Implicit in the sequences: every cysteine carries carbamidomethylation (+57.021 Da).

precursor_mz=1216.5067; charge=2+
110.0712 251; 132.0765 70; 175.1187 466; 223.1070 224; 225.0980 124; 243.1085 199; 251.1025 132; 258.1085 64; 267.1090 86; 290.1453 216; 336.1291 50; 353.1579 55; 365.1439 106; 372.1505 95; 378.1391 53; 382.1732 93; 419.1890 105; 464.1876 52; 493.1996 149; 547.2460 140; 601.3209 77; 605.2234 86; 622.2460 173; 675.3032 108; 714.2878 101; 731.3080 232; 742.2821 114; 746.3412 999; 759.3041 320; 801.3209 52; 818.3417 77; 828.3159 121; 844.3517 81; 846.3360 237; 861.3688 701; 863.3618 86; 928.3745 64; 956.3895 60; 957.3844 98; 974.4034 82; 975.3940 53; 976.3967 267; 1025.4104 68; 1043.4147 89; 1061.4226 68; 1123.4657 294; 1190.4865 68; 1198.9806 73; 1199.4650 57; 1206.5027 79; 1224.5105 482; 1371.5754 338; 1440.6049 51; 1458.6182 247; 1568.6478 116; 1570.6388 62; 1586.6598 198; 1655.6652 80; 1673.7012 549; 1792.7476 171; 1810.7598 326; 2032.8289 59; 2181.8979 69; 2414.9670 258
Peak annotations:
y1	175.1187
y2	290.1453
y3	419.1890
y4	547.2460
y5	675.3032
y6	746.3412
y7	861.3688
y8	976.3967
y9	1123.4657
y10	1224.5105
y11	1371.5754
y12	1458.6182
y13	1586.6598
y14	1673.7012
y15	1810.7598
y18	2181.8979
b2	251.1025
b3	365.1439
b4	493.1996
b5	622.2460
b6	759.3041
b7	846.3360
b8	974.4034
b9	1061.4226
y10-H2O	1206.5027
y12-H2O	1440.6049
y13-H2O	1568.6478
y15-H2O	1792.7476
b5-NH3	605.2234
b6-NH3	742.2821
b8-H2O	956.3895
b9-H2O	1043.4147
b10-H2O	1190.4865
a2	223.1070
a6	731.3080
a7	818.3417
internal-HS	225.0980
internal-NQ	243.1085
internal-QE	258.1085
internal-EH	267.1090
internal-HSQ	353.1579
internal-NQE	372.1505
Imm-H	110.0712
Top candidate: SYNQEHSQSFTFDDAQQEDR
Conf.: 0.99
Other contenders: nothing close
Mods: none | Chemical formula: C101H142N30O41 | Calculated monoisotopic mass: 2430.9949 Da | Matched intensity: 84% | Bond coverage: 18 of 19 | Stretches of unproven order: S1-Y2

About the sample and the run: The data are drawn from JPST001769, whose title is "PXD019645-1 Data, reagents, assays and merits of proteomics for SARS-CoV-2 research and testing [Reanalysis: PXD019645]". Digest: trypsin. The mass spectrometer used for acquisition was Orbitrap Fusion Lumos.